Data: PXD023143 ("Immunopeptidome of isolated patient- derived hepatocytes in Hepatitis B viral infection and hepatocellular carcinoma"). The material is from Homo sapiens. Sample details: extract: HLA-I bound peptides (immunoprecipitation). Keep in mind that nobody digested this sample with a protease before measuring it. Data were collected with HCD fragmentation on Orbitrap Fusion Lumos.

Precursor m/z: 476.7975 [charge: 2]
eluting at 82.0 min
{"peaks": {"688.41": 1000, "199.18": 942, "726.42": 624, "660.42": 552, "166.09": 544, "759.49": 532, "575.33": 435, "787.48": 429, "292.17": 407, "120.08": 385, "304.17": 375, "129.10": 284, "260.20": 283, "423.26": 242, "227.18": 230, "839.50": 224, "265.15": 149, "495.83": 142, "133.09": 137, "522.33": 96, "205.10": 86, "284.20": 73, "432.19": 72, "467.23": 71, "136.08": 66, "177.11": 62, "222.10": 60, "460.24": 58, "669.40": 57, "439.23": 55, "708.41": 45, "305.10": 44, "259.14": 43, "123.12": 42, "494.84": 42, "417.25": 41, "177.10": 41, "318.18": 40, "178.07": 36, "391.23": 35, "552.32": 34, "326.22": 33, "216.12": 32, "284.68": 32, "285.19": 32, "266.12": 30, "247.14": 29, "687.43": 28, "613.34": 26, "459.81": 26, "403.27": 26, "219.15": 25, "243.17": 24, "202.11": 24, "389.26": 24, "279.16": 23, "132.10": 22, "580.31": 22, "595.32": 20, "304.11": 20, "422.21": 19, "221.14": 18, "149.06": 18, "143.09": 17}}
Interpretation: LLGFVYKL, 99%
Modifications: none; Elemental formula: C49H77N9O10; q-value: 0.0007; Protein's organism: Homo sapiens; Stretches of unproven order: none
Explained peaks:
132.10,y1+ +L
260.20,y2+ +K
423.26,y3+ +Y
522.33,y4+ +V
669.40,y5+ +F
726.42,y6+ +G
839.50,y7+ +L
227.18,b2+ +LL
284.20,b3+ +G
243.17,y2-NH3+
199.18,a2+
304.17,int. GFV
318.18,int. LGF
391.23,int. VYK
417.25,int. LGFV
467.23,int. GFVY
120.08,immonium F
136.08,immonium Y